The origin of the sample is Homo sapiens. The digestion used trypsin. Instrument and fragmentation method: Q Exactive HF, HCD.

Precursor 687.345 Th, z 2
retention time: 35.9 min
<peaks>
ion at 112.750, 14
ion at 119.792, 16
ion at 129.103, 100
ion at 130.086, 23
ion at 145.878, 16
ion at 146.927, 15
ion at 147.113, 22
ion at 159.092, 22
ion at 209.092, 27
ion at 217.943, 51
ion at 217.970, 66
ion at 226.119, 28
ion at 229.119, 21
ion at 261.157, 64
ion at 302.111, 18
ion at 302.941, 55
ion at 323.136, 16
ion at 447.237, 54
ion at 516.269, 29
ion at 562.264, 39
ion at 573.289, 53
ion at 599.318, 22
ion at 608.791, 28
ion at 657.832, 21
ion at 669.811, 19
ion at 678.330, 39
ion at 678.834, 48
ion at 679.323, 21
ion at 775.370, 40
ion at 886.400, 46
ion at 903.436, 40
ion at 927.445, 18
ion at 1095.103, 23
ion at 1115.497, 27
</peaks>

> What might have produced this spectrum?
LDNKQNVDWNK
Posterior probability: 99%

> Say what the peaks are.
ion	m/z
y_1-18	129.103
y_1-17	130.086
y_1	147.113
imm W	159.092
b_2	229.119
y_2	261.157
y_3	447.237
y_8(2+)	516.269
y_4	562.264
y_9(2+)	573.289
b_5	599.318
p-17(2+)	678.834
y_6	775.370
y_7	903.436

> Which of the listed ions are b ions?
b2 and b5.

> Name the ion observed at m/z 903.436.
The ion y_7 accounts for m/z 903.436: the last 7 residues (QNVDWNK), charge 1+.